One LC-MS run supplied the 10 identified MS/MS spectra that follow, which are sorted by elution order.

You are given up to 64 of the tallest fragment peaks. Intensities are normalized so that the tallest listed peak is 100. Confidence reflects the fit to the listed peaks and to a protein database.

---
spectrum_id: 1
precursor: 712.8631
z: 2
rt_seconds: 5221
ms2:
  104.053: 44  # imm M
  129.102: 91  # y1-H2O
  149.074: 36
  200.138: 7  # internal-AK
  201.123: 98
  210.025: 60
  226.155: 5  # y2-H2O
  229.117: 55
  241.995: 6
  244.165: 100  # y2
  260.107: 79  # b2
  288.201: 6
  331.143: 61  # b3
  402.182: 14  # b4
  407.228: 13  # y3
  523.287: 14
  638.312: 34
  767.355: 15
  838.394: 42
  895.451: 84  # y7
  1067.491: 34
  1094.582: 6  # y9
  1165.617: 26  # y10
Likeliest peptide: MQAAKPLYDYPK, confident, 99%
PTMs: none
Bonds covered: 6 of 11
Order not shown by the fragments: M1-Q2, P6-D9, P11-K12
Looks chimeric with: DLETQAEDGTFAK (2+, m/z 712.83): 229.117 (b2), 523.287 (y5), 638.312 (y6), 767.355 (y7), 838.394 (y8), 1067.491 (y10)

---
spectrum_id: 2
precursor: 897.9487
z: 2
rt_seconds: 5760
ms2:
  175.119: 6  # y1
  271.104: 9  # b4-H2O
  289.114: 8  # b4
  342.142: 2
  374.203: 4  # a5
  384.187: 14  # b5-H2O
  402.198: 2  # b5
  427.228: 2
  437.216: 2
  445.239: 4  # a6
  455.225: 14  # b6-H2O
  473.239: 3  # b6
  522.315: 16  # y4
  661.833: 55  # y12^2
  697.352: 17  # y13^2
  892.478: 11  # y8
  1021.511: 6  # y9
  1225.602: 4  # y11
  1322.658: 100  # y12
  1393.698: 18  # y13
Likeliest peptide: SGGSIAPGFEGGQQPLHR, fairly confident, 90%
PTMs: none
Bonds covered: 8 of 17
Order not shown by the fragments: S1-S4, G8-F9, G11-Q14, P15-H17

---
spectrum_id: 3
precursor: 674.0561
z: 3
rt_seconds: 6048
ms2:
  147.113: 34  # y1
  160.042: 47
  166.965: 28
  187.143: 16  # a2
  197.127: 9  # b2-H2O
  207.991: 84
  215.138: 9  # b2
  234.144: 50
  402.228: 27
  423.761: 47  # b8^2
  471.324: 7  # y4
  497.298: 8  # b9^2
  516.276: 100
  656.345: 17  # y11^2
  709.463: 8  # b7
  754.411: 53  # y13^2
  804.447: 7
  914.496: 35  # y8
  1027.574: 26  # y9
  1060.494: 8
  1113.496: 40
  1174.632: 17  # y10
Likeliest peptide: LTAKVPVHFINEEAPVKK, fairly confident, 90%
PTMs: none
Bonds covered: 8 of 17
Order not shown by the fragments: L1-T2, A3-V5, P6-V7, N11-A14, P15-K17

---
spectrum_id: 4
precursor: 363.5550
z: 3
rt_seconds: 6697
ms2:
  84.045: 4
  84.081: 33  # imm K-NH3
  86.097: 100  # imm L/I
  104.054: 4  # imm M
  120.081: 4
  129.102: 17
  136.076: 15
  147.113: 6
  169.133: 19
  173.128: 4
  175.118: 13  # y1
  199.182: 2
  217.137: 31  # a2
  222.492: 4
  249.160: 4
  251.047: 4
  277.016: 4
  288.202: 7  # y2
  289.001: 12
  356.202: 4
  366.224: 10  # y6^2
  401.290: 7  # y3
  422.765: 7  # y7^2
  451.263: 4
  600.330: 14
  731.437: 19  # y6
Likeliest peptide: LMISDKIIR, confident, 99%
PTMs: none
Bonds covered: 5 of 8
Order not shown by the fragments: L1-M2, S4-K6

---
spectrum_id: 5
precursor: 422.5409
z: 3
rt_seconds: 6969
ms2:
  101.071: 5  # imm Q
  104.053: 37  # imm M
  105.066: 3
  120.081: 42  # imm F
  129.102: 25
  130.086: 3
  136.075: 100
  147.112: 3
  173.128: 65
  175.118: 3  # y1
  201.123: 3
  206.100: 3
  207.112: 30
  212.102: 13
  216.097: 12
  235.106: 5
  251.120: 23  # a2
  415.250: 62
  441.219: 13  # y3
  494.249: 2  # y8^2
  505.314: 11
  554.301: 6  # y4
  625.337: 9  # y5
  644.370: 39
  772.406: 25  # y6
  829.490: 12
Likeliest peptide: MFSQFALHER, confident, 99%
PTMs: none
Bonds covered: 6 of 9
Order not shown by the fragments: M1-F2, S3-Q4, H8-E9

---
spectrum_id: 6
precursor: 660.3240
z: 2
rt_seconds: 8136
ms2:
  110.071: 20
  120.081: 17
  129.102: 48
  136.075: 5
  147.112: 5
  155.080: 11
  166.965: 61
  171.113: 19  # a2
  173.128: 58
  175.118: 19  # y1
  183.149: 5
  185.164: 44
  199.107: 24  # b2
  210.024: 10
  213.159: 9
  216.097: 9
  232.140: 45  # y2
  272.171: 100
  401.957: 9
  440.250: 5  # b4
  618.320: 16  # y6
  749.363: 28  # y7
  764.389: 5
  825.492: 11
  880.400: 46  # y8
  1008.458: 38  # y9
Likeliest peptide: TPIQMMATVDGR, confident, 99%
PTMs: none
Bonds covered: 7 of 11
Order not shown by the fragments: T1-P2, A7-D10

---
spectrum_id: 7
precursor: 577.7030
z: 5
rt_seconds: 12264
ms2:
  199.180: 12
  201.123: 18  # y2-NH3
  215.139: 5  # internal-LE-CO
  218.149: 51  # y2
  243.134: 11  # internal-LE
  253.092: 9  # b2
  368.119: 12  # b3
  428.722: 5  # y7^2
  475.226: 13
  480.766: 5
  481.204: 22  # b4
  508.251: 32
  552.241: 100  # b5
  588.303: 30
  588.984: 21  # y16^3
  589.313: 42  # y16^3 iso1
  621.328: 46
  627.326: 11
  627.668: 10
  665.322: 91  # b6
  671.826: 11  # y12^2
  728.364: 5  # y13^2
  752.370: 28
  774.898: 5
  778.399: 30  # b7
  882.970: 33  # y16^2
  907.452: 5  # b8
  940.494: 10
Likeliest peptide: DHDLALLEVNPLVIKADGDLHC[+57.0215]LDAK, fairly confident, 90%
PTMs: carbamidomethylation on C22
Bonds covered: 12 of 25
Order not shown by the fragments: D1-H2, V9-N10, P11-V13, K15-D19, L20-D24, A25-K26

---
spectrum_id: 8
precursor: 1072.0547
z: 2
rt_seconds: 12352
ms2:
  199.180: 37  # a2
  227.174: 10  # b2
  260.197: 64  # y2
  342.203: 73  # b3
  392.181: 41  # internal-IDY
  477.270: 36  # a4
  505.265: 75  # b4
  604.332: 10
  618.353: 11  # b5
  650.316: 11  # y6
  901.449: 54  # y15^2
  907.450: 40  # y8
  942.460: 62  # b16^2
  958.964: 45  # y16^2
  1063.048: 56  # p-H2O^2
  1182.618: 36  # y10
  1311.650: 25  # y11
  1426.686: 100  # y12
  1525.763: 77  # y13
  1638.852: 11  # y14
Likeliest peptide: LIDYLVDEFKKESGMDLK, confident, 99%
PTMs: none
Bonds covered: 10 of 17
Order not shown by the fragments: F9-K10, K11-E12, S13-D16, L17-K18

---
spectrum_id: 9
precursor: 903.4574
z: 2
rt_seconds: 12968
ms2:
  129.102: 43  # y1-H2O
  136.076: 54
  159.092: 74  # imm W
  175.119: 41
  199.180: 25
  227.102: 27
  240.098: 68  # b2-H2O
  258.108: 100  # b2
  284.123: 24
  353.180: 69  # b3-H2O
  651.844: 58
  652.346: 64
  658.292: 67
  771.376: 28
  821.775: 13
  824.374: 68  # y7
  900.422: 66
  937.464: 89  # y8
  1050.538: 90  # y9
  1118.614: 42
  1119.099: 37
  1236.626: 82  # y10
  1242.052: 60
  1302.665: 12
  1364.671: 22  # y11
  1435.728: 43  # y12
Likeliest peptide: EQIAQWLLANETFDK, confident, 99%
PTMs: none
Bonds covered: 7 of 14
Order not shown by the fragments: E1-Q2, A9-K15

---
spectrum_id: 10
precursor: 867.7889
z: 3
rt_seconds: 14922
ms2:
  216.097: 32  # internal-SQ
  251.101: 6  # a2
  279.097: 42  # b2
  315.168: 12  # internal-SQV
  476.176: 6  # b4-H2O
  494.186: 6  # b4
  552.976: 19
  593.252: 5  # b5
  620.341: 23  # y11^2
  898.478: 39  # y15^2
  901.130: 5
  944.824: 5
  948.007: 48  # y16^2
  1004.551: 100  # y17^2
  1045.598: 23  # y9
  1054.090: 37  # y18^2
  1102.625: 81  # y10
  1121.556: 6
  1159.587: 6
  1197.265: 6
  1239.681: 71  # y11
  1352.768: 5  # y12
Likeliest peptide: YDSQVLVEQWIHGPEFTIAVLR isolated at M+1, fairly confident, 90%
PTMs: none
Bonds covered: 9 of 21
Order not shown by the fragments: Y1-D2, S3-Q4, E8-W10, P14-R22

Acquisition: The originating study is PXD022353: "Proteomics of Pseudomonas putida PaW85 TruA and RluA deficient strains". Species of origin: Pseudomonas putida KT2440. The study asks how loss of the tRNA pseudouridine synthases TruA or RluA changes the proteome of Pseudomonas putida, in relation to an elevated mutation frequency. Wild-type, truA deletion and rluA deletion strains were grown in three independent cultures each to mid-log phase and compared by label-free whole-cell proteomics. Conditions of this sample: strain: PaW85 (KT2440 isogenic); material: whole cells; genotype: rluA deletion; medium: M9 glucose + casamino acids; time: mid-log phase. Proteins were cut into peptides with trypsin. Acquired on LTQ Orbitrap XL.